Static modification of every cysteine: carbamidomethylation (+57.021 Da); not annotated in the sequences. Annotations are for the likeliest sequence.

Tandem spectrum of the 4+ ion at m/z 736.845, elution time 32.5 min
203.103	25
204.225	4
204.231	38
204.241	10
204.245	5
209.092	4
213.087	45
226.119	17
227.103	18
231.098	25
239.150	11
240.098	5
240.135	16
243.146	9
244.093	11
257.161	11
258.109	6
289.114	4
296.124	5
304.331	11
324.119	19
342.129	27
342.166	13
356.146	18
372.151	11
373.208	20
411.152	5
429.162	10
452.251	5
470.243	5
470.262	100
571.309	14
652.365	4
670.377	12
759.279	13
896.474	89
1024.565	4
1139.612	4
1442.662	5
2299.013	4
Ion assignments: a2 at 203.103, PE-H2O internal at 209.092, b2-H2O at 213.087, PE internal at 227.103, b2 at 231.098, EQ-H2O internal at 240.098, NK internal at 243.146, NE internal at 244.093, QK internal at 257.161, EQ internal at 258.109, SSN internal at 289.114, b3-H2O at 342.129, PEE internal at 356.146, NEQ internal at 372.151, y3 at 373.208, b4-H2O at 429.162, y4-H2O at 452.251, y4 at 470.262, y5 at 571.309, y6-H2O at 652.365, y6 at 670.377, b7-H2O at 759.279, y8 at 896.474, y9 at 1024.565
Matches:
  ETESSNEQKPEETSTENKPEVTPPEK - fairly confident
Modifications: none; Explained intensity: 74%; Bond coverage: 7 of 25; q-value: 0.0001; Precursor neutral mass: 2943.351 Da; Order not fixed by the main ion series: E1-T2, E3-N17, P19-E20, P24-K26

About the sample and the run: Digested with trypsin. Measured on Q Exactive.